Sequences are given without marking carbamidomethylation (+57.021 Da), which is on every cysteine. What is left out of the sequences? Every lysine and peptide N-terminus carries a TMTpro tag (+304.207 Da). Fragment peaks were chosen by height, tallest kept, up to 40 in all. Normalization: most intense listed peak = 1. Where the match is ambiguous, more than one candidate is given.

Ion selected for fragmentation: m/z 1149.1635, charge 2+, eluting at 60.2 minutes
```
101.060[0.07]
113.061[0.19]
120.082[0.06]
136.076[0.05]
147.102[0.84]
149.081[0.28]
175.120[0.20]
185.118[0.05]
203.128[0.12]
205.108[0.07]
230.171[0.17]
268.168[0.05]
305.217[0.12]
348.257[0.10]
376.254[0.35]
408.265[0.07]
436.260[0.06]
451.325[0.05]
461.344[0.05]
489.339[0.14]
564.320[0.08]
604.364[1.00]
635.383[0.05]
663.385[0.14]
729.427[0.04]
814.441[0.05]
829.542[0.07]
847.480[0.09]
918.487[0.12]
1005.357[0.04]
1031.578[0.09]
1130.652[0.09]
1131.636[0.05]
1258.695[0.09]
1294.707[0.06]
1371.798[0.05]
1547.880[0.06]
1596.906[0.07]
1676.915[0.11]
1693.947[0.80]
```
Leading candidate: ALDPPQLQVISNAMNLLR [good]
PTMs: only the fixed ones
Precursor error: +9.9 ppm
Matched intensity: 61%
Bond coverage: 10 of 17
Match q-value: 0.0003
From protein: ATP-dependent RNA helicase DHX29 (Dhx29, Q6PGC1)
Location: 1036-1053
Protein's organism: Mus musculus
Assignments: 604.364 b3, 1693.947 y15, 376.254 b1, 175.120 y1, 663.385 internal-PPQLQV, 489.339 b2, 918.487 y8, 305.217 tag ion, 1676.915 y15-NH3, 348.257 a1, 1130.652 y10, 847.480 y15++, 1031.578 y9, 1258.695 y11, 564.320 internal-PPQLQ, 1596.906 y14, 436.260 internal-PPQL, 1371.798 y12, 461.344 a2, 814.441 y7-NH3

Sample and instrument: Taxon: Mus musculus. The sample: material: medial prefrontal cortex. The digesting enzyme was trypsin. Tandem mass spectra were obtained on Orbitrap Fusion Lumos.